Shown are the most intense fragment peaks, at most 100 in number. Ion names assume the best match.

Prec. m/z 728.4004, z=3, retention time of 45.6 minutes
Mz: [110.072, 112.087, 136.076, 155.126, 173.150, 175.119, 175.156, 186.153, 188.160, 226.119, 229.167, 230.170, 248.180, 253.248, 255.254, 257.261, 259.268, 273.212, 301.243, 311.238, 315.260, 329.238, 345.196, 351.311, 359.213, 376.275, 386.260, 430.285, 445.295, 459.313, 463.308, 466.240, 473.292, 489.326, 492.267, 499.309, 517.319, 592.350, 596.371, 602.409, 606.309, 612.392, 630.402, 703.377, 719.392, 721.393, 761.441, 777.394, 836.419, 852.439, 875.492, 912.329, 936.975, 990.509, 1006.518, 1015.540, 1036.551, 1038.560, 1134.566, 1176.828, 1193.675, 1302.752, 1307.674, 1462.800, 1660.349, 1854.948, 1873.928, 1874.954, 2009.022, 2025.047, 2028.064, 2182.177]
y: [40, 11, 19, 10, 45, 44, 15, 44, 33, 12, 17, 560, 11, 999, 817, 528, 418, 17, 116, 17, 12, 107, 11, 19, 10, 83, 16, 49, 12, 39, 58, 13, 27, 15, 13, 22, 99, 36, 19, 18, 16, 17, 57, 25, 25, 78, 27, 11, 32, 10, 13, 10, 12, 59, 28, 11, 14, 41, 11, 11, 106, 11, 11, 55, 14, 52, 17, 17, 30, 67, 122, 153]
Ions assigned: y1 +K[+229.1629] (376.275), y2 +S (463.308), y3 +E (592.350), y4 +E (721.393), y5 +D (836.419), y6 +K[+229.1629] (1193.675), y9(2+) +MND (777.394), y12 +TSI (1854.948), b1 +[+229.1629]-V (329.238), b2 +T (430.285), b3 +S (517.319), b4 +I (630.402), b5 +M (761.441), b6 +N (875.492), b7 +D (990.509), b9 +K[+229.1629]D (1462.800), y2-18 (445.295), y4-18 (703.377), b3-18 (499.309), b4-18 (612.392), b11-17(2+) (852.439), a1 (301.243), a3 (489.326), a4 (602.409), cleaved tag (230.170)
Best match: [+229.1629]-VTSIMNDK[+229.1629]DEESK[+229.1629], confident
Monoisotopic mass: 2182.1760 Da
Mass error: +1.5 ppm
Explained intensity: 31%
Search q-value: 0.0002
Measured neutral mass: 2182.179 Da

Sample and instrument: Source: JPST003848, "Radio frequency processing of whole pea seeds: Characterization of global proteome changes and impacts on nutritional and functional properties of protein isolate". The sample comes from Lathyrus oleraceus subsp. oleraceus. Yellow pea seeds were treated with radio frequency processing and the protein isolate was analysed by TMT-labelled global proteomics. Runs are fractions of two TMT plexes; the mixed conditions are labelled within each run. Sample details: material: seed protein isolate. The proteins had been digested by trypsin. MS/MS acquired on Q Exactive.